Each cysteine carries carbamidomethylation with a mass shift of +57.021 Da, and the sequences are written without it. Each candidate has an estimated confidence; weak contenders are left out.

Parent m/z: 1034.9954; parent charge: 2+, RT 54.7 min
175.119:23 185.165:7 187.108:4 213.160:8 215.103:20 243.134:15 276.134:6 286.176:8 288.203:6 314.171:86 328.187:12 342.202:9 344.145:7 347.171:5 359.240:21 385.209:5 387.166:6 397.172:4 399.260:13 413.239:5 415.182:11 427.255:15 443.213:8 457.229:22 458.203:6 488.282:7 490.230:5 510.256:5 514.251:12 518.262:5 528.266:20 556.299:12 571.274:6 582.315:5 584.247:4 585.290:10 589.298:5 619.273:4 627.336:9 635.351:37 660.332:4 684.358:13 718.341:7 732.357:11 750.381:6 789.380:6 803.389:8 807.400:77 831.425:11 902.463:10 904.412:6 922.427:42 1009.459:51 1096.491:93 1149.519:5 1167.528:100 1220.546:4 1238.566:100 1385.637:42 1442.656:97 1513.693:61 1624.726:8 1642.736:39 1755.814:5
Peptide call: VDVIEAGFAASSN(deam)GDFEAIR
Est. probability: 99%
Alternatives: none found
Molecular formula: C90H137N23O33
Theoretical neutral mass: 2067.9749 Da
Precursor mass error: +0.6 ppm
Explained intensity: 87%
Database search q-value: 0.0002
Species: Cupriavidus necator
Precursor neutral mass: 2067.976 Da
Residues whose order the peaks leave open: V1-D2
Fragment annotation:
mz,ion
175.12,y1
185.17,internal VI-CO
187.11,a2
213.16,internal VI
215.10,b2
243.13,internal IE
276.13,internal AGF
286.18,a3
288.20,y2
314.17,b3
328.19,internal DVI
342.20,internal VIE
347.17,internal AGFA
359.24,y3
399.26,a4
413.24,internal VIEA
427.26,b4
457.23,internal DVIE
488.28,y4
556.30,b5
627.34,b6
635.35,y5
684.36,b7
750.38,y6
807.40,y7
831.43,b8
902.46,b9
904.41,y8-H2O
922.43,y8
1009.46,y9
1096.49,y10
1149.52,y11-H2O
1167.53,y11
1220.55,y12-H2O
1238.57,y12
1385.64,y13
1442.66,y14
1513.69,y15
1624.73,y16-H2O
1642.74,y16
1755.81,y17

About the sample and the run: Taxonomy: Cupriavidus necator H16. Recorded for this sample: strain: H16 (DSM 428); genome: GCA_000009285.2; material: whole cells; setting: chemostat steady state; medium: minimal medium, ammonium limitation (fructose carbon source); dilution rate: 0.25 per hour. Digestion was done with trypsin. The fragmentation method was HCD, and the measurements were made on Q Exactive HF.